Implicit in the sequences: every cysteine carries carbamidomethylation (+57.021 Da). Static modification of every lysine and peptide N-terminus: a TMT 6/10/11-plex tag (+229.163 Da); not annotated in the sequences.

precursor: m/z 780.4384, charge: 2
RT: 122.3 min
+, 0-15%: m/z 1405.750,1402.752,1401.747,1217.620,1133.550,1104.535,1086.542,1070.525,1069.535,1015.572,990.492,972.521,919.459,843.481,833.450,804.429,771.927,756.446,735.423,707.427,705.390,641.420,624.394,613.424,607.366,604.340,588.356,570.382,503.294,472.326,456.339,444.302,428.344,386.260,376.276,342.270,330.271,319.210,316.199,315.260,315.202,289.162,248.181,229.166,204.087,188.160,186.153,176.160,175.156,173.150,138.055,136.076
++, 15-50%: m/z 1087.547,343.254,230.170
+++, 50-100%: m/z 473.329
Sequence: IINADSEDPK (0.99)
PTMs: only the fixed ones; Elemental formula: C62[13C]8H116N14[15N]2O23; Precursor mass error: +0.9 ppm; Explained intensity: 83%; Bond coverage: 9 of 9; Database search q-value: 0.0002; Protein: 26S proteasome regulatory subunit 7 (PSMC2, P35998); Order taken from the database: none
Peak identities: 230.170 intact tag; 315.260 a1; 343.254 b1; 376.276 y1; 428.344 a2; 456.339 b2; 473.329 y2; 570.382 b3; 588.356 y3; 613.424 a4; 624.394 b4-NH3; 641.420 b4; 756.446 b5; 771.927 precursor-NH3 2+; 804.429 y5; 843.481 b6; 919.459 y6; 972.521 b7; 990.492 y7; 1069.535 b8-H2O; 1070.525 b8-NH3; 1087.547 b8; 1104.535 y8; 1217.620 y9

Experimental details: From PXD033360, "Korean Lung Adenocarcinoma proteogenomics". Sample origin: Homo sapiens. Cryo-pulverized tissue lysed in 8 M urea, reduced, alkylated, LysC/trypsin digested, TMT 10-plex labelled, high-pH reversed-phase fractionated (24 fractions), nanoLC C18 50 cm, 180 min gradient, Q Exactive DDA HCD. Sample details: material: lung tissue; clinical group: never-smoker lung adenocarcinoma without EGFR or ALK alteration; extract: tryptic peptides, high-pH reversed-phase fraction, global proteome; fraction: 10. Proteins were subjected to digestion with trypsin. Measured on Q Exactive (HCD).